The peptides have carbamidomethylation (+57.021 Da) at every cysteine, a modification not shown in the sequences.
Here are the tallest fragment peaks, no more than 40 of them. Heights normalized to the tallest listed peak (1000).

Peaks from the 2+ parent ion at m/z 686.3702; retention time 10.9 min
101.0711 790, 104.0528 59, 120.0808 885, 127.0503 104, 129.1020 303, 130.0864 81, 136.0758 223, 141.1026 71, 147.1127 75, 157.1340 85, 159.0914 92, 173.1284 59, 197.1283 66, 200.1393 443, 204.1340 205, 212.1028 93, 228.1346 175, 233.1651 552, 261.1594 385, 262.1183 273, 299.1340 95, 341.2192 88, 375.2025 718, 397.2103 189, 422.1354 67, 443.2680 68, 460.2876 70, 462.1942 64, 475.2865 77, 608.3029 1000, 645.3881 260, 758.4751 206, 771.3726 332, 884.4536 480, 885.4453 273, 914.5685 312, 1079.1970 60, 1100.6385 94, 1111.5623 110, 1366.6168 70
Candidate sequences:
1. IFNILYPNSYK - 99%
Error: +1.8 ppm
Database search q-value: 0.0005
Precursor neutral mass: 1370.726 Da
Explained peaks:
608.3029  y5
120.0808  Imm-F
375.2025  b3
233.1651  a2
884.4536  y7
200.1393  int NI-CO
261.1594  b2
771.3726  y6
129.1020  y1-H2O
262.1183  int FN
885.4453  y7 isotope
136.0758  Imm-Y
397.2103  y3
228.1346  int NI
1111.5623  y9
299.1340  int PNS
212.1028  int PN
341.2192  int NIL
130.0864  y1-NH3
147.1127  y1
462.1942  int YPNS

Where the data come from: Experimental condition: organism: Helicobacter pylori. The protease here was trypsin.